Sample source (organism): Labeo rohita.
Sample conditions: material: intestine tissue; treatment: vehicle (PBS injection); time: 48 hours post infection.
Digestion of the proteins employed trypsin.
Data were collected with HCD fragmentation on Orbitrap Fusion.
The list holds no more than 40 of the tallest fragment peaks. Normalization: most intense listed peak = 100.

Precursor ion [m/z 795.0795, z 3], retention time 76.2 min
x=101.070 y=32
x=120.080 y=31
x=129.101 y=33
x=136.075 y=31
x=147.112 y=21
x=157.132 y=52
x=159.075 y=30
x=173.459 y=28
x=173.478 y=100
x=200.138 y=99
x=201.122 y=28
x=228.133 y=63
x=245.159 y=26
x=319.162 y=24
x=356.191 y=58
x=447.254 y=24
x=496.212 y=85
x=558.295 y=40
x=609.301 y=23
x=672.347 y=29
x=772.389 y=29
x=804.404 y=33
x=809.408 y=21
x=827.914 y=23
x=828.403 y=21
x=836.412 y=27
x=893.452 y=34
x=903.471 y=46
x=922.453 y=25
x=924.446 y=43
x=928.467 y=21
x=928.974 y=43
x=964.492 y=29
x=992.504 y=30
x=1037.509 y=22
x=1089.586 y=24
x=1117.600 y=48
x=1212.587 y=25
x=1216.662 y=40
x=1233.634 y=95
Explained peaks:
ion	m/z
y_1 +K	147.112
y_3 +DG	319.162
y_4 +K	447.254
y_7 +EEV	804.404
y_8 +V	903.471
y_10 +TI	1117.600
y_11 +V	1216.662
b_2 +TG	159.075
y_1-H2O	129.101
Proposed sequence: TGSTSSSTTRTVVTIVEEVKDGK at M+1
P(correct): 0.90
Modifications: none; Formula: C98H172N28O40; Bonds covered: 8 of 22; Residues the ladder does not order: T1-G2, S3-V12, T14-I15, E17-V19, D21-G22